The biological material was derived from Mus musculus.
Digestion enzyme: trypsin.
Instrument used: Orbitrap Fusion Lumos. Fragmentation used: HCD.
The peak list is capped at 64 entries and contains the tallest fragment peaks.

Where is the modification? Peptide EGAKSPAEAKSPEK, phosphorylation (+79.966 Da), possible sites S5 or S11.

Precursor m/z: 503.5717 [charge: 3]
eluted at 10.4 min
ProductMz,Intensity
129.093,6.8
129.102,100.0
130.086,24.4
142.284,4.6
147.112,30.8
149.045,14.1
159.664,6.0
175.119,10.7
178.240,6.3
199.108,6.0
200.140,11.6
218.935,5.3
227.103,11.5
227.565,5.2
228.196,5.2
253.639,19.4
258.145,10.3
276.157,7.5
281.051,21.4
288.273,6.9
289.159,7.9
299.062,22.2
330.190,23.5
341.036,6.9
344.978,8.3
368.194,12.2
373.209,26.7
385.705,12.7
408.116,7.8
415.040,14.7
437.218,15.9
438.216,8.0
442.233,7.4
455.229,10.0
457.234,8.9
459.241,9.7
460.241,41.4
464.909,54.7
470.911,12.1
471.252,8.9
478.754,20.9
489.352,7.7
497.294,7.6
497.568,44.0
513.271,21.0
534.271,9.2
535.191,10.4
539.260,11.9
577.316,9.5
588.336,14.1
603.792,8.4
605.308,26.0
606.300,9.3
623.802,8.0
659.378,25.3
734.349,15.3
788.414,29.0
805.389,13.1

Modification site S5, peptide EGAKS(ph)PAEAKSPEK. Localization to S5 is in line with y4 at 460.241, y6 at 659.378 and y7 at 788.414; localization to S11 is not.

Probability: 0.99
What each peak is: 129.102 y1-H2O, 130.086 y1-NH3, 147.112 y1, 199.108 internal PE-CO, 200.140 internal AK, 227.103 internal PE, 258.145 y2-H2O, 276.157 y2, 330.190 y6++, 368.194 b4-H2O, 373.209 y3, 385.705 y7-H2O++, 442.233 y4-H2O, 455.229 b5-H3PO4, 460.241 y4, 470.911 prec-H3PO4+++, 478.754 y9++, 497.568 prec-H2O+++, 513.271 y10-H3PO4++, 535.191 b5-H2O, 577.316 y11-H3PO4++, 588.336 y5, 659.378 y6, 788.414 y7